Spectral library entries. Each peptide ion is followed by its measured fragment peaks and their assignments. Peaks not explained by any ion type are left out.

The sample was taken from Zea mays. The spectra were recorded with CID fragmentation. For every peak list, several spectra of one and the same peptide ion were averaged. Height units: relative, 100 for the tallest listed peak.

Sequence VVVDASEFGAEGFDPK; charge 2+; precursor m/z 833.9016
244.16 19 y2
359.19 17 y3
385.20 40 internal VVDA
413.23 28 b4
456.27 18 a5
484.27 34 b5
553.29 13 b6-H2O
563.28 34 y5
571.30 16 b6
682.33 27 b7-H2O
692.31 48 y6
700.34 29 b7
734.82 32 y14++
763.35 26 y7
820.37 100 y8
847.41 30 b8
967.44 85 y9
1096.48 40 y10
1183.51 50 y11
1369.57 21 y13
Reliability: very strong

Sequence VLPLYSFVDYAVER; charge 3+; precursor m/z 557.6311
374.20 19 internal PLY
403.22 28 y3
461.23 19 internal PLYS
474.26 82 y4
586.35 14 b5
608.31 15 internal PLYSF
637.32 46 y5
673.38 7 b6
707.37 13 internal PLYSFV
752.35 100 y6
851.41 19 y7
998.48 12 y8
1085.50 17 y9
1248.58 6 y10
Reliability: very strong

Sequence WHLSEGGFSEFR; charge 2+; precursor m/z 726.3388
296.15 13 a2
322.18 11 y2
324.14 71 b2
437.22 49 b3
524.25 15 b4
633.29 88 y11++
653.29 15 b5
717.32 20 prec-H2O++
717.82 80 prec-NH3++
799.36 40 y7
928.41 21 y8
1015.43 100 y9
1128.52 100 y10
Reliability: very strong

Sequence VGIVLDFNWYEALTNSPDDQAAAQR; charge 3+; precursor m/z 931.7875
445.25 15 y4
516.28 33 y5
586.76 31 y11++
597.35 12 b6
637.29 19 y12++
858.47 13 b8
874.39 23 y8
925.77 12 prec-H2O+++
926.11 45 prec-NH3+++
971.44 100 y9
1044.54 29 b9
1058.47 25 y10
1172.51 32 y11
1213.03 12 y21++
1273.55 14 y12
1407.67 16 b12
Reliability: very strong